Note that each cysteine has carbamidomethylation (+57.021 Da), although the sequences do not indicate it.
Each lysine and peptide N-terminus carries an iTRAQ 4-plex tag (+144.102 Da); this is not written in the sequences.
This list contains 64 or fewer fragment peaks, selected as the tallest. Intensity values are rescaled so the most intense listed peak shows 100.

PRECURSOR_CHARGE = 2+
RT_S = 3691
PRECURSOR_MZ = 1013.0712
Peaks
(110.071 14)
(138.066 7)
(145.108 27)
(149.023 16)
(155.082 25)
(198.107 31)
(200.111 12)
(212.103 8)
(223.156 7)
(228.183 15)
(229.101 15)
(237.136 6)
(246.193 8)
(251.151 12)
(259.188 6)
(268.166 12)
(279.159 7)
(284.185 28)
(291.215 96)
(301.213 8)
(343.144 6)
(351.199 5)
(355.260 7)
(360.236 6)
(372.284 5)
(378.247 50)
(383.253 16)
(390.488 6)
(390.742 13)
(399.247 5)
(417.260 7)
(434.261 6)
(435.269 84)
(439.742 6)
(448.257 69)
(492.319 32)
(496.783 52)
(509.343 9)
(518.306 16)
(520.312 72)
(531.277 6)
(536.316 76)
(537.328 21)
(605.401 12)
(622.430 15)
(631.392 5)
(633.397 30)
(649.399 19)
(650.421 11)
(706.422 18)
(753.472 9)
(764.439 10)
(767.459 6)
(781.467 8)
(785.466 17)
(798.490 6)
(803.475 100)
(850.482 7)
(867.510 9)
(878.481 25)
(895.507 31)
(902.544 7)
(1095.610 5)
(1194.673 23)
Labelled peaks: y1 +K = 291.215 | y2 +S = 378.247 | y3 +G = 435.269 | y4 +T = 536.316 | y5 +L = 649.399 | y6 +G = 706.422 | y7 +P = 803.475 | y8 +V = 902.544 | b1 +R = 301.213 | b4 +VHL = 650.421 | b5 +M = 781.467 | b6 +N = 895.507 | y2-H2O = 360.236 | y3-H2O = 417.260 | y4-H2O = 518.306 | y5-H2O = 631.392 | y7-H2O = 785.466 | b2-NH3 = 383.253 | b3-NH3 = 520.312 | b4-NH3 = 633.397 | b5-NH3 = 764.439 | b6-NH3 = 878.481 | a2 = 372.284 | a3 = 509.343 | a4 = 622.430 | a5 = 753.472 | a6 = 867.510 | int(PG) = 155.082 | int(NP) = 212.103 | int(HL-CO) = 223.156 | int(PM) = 229.101 | int(VH) = 237.136 | int(HL) = 251.151 | int(PGL) = 268.166 | int(MNP) = 343.144 | imm. H = 110.071 | whole tag = 145.108 | y4 M+1 = 537.328
Rank 1: RVHLMNPMVPGLTGSK (99%)
Modified residues: only the fixed ones
Chemical formula: C83[13C]6H153N25[15N]2O22S2
Cleavages seen: 12 of 15
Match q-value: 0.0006
Organism: Homo sapiens

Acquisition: The sample originates from Homo sapiens. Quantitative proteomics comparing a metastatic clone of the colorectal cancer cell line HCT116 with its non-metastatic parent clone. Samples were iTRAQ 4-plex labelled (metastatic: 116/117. iTRAQ 4-plex labelled peptides from HCT116 clones, SCX fractionation, reversed-phase LC-MS/MS on LTQ Orbitrap Velos with HCD (and CID) fragmentation. Conditions of this sample: strain: HCT116; material: cells; health: colorectal cancer; itraq mix: metastatic clone (116, 117) vs non-metastatic parent clone (114, 115). Digestion enzyme: trypsin. Mass spectrometer: LTQ Orbitrap Velos.